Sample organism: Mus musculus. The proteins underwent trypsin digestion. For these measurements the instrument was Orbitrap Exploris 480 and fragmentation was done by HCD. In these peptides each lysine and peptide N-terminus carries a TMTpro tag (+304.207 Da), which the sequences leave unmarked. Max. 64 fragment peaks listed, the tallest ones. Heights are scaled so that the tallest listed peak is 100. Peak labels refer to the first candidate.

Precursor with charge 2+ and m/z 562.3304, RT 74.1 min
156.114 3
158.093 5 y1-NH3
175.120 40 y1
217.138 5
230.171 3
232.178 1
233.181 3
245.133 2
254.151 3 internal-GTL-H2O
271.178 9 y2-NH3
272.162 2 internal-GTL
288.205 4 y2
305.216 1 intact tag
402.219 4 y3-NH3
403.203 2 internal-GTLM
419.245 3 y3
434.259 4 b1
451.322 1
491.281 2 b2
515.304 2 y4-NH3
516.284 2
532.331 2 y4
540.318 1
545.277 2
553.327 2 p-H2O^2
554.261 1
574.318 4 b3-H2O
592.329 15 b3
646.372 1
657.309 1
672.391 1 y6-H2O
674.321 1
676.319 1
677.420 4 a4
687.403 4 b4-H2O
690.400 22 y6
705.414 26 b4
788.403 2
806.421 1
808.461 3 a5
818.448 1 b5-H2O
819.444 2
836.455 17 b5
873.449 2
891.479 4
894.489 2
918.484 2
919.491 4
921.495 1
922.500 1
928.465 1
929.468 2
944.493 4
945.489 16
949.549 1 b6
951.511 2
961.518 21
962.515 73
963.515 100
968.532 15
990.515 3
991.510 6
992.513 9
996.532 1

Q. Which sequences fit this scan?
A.
1. EGTLMIR (secure)

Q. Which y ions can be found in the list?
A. y1, y2, y3, y4 and y6.

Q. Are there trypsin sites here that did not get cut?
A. Zero missed sites.